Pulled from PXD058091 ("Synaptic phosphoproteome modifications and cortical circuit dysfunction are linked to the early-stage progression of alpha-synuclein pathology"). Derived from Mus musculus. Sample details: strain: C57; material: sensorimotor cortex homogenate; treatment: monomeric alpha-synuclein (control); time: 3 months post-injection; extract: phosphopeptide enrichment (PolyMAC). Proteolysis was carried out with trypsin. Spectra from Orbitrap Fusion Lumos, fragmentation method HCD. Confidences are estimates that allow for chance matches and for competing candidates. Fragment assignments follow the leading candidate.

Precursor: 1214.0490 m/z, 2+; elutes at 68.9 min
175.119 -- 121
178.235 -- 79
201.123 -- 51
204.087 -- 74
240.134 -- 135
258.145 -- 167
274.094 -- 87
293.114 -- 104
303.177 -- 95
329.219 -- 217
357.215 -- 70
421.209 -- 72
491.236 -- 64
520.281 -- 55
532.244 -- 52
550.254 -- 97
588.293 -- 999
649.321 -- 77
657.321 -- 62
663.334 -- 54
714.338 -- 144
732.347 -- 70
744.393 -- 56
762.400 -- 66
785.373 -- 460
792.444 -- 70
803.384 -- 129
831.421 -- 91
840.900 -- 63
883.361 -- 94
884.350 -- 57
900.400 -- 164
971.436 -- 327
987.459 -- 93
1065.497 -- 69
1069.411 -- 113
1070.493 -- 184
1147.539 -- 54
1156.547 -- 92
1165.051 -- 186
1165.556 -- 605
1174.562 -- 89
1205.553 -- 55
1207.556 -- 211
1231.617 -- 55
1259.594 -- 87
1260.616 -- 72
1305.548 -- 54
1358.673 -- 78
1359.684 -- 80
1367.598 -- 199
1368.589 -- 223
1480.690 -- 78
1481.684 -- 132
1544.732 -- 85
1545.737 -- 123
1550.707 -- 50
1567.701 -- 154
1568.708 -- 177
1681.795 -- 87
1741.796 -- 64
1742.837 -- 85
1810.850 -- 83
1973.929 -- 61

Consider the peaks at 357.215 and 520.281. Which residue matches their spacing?
The difference is 163.066, which corresponds to tyrosine (Y), residue mass 163.063.

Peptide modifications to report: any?
Yes, it bears carbamidomethylation on C10 and phosphorylation on S17.

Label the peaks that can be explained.
175.119 = y1, 303.177 = y2, 491.236 = y4, 588.293 = y5, 883.361 = y8, 1069.411 = y10, 1305.548 = y12, 201.123 = b2, 258.145 = b3, 357.215 = b4, 520.281 = b5, 649.321 = b6, 762.400 = b7, 1259.594 = b11, 1358.673 = b12, 1544.732 = b14, 657.321 = y6-H3PO4, 714.338 = y7-H3PO4, 785.373 = y8-H3PO4, 900.400 = y9-H3PO4, 971.436 = y10-H3PO4, 1070.493 = y11-H3PO4, 1207.556 = y12-H3PO4, 1367.598 = y13-H3PO4, 1480.690 = y14-H3PO4, 1567.701 = y15-H3PO4, 840.900 = y16-H3PO4^2, 240.134 = b3-H2O, 744.393 = b7-H2O, 831.421 = b8-H2O, 1741.796 = b17-H3PO4, 329.219 = a4, 1231.617 = a11, 1165.051 = prec-H3PO4^2, 1205.553 = prec-NH3^2, 293.114 = internal YE, 421.209 = internal TGVY, 1359.684 = b12+i, 1481.684 = y14-H3PO4+i, 1545.737 = b14+i, 1568.708 = y15-H3PO4+i

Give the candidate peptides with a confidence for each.
VTGVYELSLC[+57.0215]HVADAGS[+79.9663]PGMQR
Reliability: 99%

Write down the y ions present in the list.
y1, y2, y4, y5, y8, y10 and y12.